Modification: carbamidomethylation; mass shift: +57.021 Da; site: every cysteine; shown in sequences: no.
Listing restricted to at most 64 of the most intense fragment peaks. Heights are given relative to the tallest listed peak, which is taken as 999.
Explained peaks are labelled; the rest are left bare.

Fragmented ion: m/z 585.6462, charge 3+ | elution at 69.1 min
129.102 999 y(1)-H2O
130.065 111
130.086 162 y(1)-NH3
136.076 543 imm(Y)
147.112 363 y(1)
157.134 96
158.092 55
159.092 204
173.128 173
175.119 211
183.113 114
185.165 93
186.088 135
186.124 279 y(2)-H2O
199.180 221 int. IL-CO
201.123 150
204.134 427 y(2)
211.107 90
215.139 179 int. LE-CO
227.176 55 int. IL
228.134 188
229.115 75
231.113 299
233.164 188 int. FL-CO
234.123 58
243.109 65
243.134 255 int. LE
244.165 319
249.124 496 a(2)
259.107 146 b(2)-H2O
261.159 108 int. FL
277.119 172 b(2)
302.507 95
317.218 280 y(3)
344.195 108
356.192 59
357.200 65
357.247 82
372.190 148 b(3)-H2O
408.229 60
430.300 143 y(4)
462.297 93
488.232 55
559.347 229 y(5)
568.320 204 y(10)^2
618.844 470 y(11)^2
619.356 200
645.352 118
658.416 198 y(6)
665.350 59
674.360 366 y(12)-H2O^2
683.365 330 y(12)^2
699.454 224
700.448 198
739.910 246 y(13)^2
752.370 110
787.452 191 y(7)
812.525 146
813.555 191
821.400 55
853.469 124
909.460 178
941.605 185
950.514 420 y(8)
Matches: {"EFLETGKYEVEILGK": "99%"}
PTMs: none
Chemical formula: C81H127N17O26
Calculated monoisotopic mass: 1753.9138 Da
Precursor mass error: +1.7 ppm
Share of listed intensity explained: 62%
Backbone bonds with an ion: 12 of 14
Neutral mass: 1753.917 Da

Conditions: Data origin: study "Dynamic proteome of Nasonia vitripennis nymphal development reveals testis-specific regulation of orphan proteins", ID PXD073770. The sample was sourced from Nasonia vitripennis. The proteins had been digested by trypsin. Instrument = Q Exactive HF.